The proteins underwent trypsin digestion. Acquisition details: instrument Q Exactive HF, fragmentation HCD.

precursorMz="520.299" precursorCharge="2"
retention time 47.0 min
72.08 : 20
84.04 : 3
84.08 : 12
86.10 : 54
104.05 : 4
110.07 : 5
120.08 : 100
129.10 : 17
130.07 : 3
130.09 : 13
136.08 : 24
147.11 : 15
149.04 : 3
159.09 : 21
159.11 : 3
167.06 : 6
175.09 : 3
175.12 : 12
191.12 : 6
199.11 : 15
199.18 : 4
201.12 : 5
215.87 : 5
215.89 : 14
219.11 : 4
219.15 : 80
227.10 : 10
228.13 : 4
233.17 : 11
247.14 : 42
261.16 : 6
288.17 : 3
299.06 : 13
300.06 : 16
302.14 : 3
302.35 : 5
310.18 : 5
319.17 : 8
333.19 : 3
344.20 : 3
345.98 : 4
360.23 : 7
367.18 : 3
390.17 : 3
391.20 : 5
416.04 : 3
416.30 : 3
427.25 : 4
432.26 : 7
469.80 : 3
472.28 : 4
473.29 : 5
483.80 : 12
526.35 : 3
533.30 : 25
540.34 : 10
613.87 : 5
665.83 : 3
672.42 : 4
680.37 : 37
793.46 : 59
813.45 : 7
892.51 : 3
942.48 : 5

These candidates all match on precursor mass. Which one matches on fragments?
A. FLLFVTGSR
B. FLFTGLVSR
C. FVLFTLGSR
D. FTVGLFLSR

FVLFTLGSR, option C. b and y ions matched in the spectrum: 4 for A, 3 for B, 8 for C and 2 for D.

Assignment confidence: 0.99
Fragment annotation: 72.08 (imm(V)), 86.10 (imm(L/I)), 120.08 (imm(F)), 175.12 (y1), 219.15 (a2), 233.17 (int(LF-CO)), 247.14 (b2), 261.16 (int(LF)), 302.14 (y3-NH3), 319.17 (y3), 360.23 (b3), 432.26 (y4), 533.30 (y5), 680.37 (y6), 793.46 (y7)